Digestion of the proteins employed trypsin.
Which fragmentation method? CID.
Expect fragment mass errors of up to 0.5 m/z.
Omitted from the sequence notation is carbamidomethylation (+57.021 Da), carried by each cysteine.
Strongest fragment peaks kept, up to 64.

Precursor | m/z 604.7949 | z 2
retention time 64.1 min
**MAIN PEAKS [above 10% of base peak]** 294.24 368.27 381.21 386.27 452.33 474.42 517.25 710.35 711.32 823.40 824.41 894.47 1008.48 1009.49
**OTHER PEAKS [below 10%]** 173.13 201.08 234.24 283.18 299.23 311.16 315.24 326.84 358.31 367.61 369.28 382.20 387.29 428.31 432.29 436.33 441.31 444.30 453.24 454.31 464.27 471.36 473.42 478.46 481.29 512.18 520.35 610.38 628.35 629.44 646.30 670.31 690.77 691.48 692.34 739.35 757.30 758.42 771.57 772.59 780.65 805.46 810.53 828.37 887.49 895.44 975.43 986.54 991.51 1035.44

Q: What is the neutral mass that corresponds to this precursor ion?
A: Multiplying (m/z − 1.00728) by 2 gives a neutral mass of 1207.575 Da.

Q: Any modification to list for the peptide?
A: Yes, the peptide carries oxidation on M9.

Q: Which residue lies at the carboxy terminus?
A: It is lysine (K).

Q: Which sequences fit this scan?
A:
1. SINALEEAM(+15.99)SK, probability 99%

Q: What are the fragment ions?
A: 173.13 is a2, 201.08 is b2, 234.24 is y2, 315.24 is b3, 358.31 is a4, 368.27 is b4-H2O, 381.21 is y3, 382.20 is y3 13C, 386.27 is b4, 387.29 is b4 13C, 452.33 is y4, 453.24 is y4 13C, 471.36 is a5, 481.29 is b5-H2O, 610.38 is b6-H2O, 628.35 is b6, 692.34 is y6-H2O, 710.35 is y6, 711.32 is y6 13C, 739.35 is b7-H2O, 805.46 is y7-H2O, 810.53 is b8-H2O, 823.40 is y7, 824.41 is y7 13C, 828.37 is b8, 894.47 is y8, 895.44 is y8 13C, 975.43 is b9, 991.51 is y9-NH3, 1008.48 is y9, 1009.49 is y9 13C

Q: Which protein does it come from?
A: Lon protease (lon, A0A161PEK6, Bdellovibrio bacteriovorus), residues 34 to 44.

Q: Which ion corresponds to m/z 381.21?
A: The ion y3 accounts for m/z 381.21: the last 3 residues (MSK), charge 1+.

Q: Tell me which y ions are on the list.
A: y2, y3, y4, y6, y7, y8 and y9.